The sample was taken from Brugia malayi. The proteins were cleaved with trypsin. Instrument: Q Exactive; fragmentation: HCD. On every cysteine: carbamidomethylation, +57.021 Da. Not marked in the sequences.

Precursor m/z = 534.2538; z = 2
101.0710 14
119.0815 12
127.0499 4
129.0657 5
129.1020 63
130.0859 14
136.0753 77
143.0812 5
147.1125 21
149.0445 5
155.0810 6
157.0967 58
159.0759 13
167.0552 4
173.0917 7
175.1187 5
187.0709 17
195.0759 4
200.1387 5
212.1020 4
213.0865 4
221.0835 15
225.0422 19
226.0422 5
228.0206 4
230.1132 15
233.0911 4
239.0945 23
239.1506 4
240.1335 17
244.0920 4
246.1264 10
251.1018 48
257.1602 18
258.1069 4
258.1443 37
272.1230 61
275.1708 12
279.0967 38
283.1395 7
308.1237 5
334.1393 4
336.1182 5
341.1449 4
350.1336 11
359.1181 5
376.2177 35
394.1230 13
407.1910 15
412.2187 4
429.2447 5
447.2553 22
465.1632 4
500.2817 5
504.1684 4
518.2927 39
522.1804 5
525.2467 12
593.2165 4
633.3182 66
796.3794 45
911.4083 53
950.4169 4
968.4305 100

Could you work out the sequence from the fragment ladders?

Precursor neutral mass is 1066.493 Da (m/z 534.2538, charge state 2+).

y ions, from the C-terminus, starting at water plus a proton (19.018):
y1 147.1125: +128.0947 = K
y2 275.1708: +128.0583 = Q
y3 376.2177: +101.0469 = T
y4 447.2553: +71.0376 = A
y5 518.2927: +71.0374 = A
y6 633.3182: +115.0255 = D
y7 796.3794: +163.0612 = Y
y8 911.4083: +115.0289 = D
y9 968.4305: +57.0222 = G
Whole peptide (MH+) minus the last y ion: 99.07 = V

With a proton (1.007) as the starting point, the b ladder from the N-terminus reads:
b(n) 157.0967: +156.0894 = a gap that may be R, or G + V (this step gives no order)
b(n) 272.1230: +115.0263 = D

The peptide assignment is VGDYDAATQK, for which the calculated mass is 1066.493 Da.

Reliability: 99%
Labelled peaks: y1+ (147.1125), y2+ (275.1708), y3+ (376.2177), y4+ (447.2553), y5+ (518.2927), y6+ (633.3182), y7+ (796.3794), y8+ (911.4083), y9+ (968.4305), b2+ (157.0967), b3+ (272.1230), y1-NH3+ (130.0859), y2-H2O+ (257.1602), y2-NH3+ (258.1443), y4-H2O+ (429.2447), y5-H2O+ (500.2817), y9-H2O+ (950.4169), a2+ (129.1020), prec-H2O++ (525.2467), AA internal (143.0812), AT-H2O internal (155.0810), DA-CO internal (159.0759), AT internal (173.0917), DA internal (187.0709), TQ-H2O internal (212.1020), TQ internal (230.1132), DY-CO internal (251.1018), DAA internal (258.1069), DY internal (279.0967), GDY internal (336.1182), YDA internal (350.1336), DYD internal (394.1230), DYDA internal (465.1632), immonium Q (101.0710), immonium Y (136.0753)